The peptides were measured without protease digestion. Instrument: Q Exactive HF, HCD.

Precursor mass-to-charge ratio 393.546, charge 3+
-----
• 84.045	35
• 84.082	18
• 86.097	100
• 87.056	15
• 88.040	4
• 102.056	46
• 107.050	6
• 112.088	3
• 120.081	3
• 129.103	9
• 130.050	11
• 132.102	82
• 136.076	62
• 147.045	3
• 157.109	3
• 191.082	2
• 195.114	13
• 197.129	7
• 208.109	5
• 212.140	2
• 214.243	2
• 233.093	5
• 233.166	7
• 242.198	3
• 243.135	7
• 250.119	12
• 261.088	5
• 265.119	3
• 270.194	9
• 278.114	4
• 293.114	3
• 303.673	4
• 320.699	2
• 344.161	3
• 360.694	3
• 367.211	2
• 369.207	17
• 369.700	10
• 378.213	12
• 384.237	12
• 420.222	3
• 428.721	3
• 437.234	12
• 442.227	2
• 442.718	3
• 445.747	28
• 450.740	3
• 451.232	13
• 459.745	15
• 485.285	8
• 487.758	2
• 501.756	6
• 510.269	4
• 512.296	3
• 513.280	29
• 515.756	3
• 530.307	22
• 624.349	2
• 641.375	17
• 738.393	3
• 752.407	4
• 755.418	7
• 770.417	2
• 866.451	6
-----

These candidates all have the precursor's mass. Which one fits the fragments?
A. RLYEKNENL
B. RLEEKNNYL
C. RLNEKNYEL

C, i.e. RLNEKNYEL. Matched b and y fragment ions: 2 for A, 3 for B and 8 for C.

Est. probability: 0.99
Interpreted peaks: 84.045 imm(E-H2O), 84.082 imm(K-NH3), 86.097 imm(L/I), 87.056 imm(N), 102.056 imm(E), 112.088 imm(R-NH3), 132.102 y1, 136.076 imm(Y), 242.198 a2, 243.135 y2-H2O, 250.119 internal-NY-CO, 265.119 internal-YE-CO, 270.194 b2, 278.114 internal-NY, 293.114 internal-YE, 367.211 b3-NH3, 369.207 b6-H2O^2, 369.700 b6-NH3^2, 378.213 b6^2, 384.237 b3, 450.740 b7-H2O^2, 451.232 b7-NH3^2, 459.745 b7^2, 485.285 a4, 513.280 b4, 515.756 b8-NH3^2, 624.349 b5-NH3, 641.375 b5, 738.393 b6-NH3, 755.418 b6